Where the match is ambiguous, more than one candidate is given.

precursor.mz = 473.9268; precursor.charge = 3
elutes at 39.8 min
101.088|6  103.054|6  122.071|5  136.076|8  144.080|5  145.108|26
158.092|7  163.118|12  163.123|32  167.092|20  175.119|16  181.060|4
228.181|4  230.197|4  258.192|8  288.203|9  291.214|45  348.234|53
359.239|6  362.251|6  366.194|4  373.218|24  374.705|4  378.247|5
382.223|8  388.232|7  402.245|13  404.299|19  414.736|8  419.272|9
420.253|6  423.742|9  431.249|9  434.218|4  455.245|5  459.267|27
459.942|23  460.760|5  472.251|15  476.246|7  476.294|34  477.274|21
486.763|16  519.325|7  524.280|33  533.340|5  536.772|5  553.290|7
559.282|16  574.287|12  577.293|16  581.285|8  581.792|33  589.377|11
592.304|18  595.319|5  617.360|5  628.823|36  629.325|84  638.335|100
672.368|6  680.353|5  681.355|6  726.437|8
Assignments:
  145.108 cleaved tag
  230.197 a1
  258.192 b1
  291.214 y1
  348.234 y2
  366.194 y5-NH3++
  373.218 b2
  374.705 y5++
  414.736 b5++
  431.249 y6++
  459.267 y3-H2O
  472.251 b6++
  477.274 y3
  524.280 y7++
  536.772 b7++
  559.282 b3
  574.287 y4-H2O
  581.792 y8++
  592.304 y4
  672.368 b4
Match: [iTRAQ4plex]-LDE[Carbamidomethyl]LRDEGK[iTRAQ4plex]
Conf.: highly likely
Formula: C54[13C]6H102N16[15N]2O21
Theoretical neutral mass: 1418.7609 Da
Bond coverage: 8 of 8
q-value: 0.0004
Source protein: Albumin (ALB, P02768)
Protein positions: 206-214
Species: Homo sapiens

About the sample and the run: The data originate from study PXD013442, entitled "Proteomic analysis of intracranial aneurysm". Origin (species): Homo sapiens. The sample: material: brain vessel tissue; groups in itraq mix: control and three intracranial aneurysm subgroups (pooled). Digested with trypsin. The fragmentation method was HCD, and the measurements were made on LTQ Orbitrap.